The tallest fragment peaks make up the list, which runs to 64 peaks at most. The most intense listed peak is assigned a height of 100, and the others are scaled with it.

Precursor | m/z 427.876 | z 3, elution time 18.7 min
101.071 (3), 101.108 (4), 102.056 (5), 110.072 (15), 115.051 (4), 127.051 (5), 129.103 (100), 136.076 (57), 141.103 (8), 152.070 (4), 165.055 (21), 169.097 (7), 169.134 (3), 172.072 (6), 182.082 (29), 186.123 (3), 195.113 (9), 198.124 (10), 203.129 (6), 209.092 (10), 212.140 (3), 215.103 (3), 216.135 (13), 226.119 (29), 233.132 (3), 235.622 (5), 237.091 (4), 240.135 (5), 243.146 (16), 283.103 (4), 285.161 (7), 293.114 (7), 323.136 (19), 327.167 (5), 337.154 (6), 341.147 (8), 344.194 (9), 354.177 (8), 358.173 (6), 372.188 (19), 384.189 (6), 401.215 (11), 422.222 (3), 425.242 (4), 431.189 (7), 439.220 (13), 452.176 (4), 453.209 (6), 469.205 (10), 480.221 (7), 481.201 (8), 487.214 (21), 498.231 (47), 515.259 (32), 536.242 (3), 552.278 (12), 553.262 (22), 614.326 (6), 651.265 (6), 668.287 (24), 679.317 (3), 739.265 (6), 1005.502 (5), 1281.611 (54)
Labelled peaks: 182.08 is y1 +Y, 439.22 is y3 +KE, 553.26 is y4 +N, 668.29 is y5 +D, 384.19 is y6++ +V, 216.14 is b2 +KS, 344.19 is b3 +Q, 401.22 is b4 +G, 515.26 is b5 +N, 614.33 is b6 +V, 293.11 is y2-H2O, 536.24 is y4-NH3, 651.27 is y5-NH3, 198.12 is b2-H2O, 327.17 is b3-NH3, 498.23 is b5-NH3, 101.11 is a1, 1281.61 is p, 354.18 is int NKE-H2O, 358.17 is int DNK, 372.19 is int NKE, 487.21 is int DNKE, 101.07 is Imm-Q, 102.06 is Imm-E, 136.08 is Imm-Y
Suggested sequence: KSQGNVDNKEY (confidence 99%)
Bond coverage: 8 of 10
Measured neutral mass: 1280.606 Da
Residues whose order the peaks leave open: K1-S2, K9-E10

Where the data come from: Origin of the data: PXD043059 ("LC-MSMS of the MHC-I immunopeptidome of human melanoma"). The sample material stems from Homo sapiens. Recorded for this sample: extract: MHC class I immunoprecipitated peptides. Take into account that no protease digestion was applied to these peptides. Analysis was carried out on orbitrap.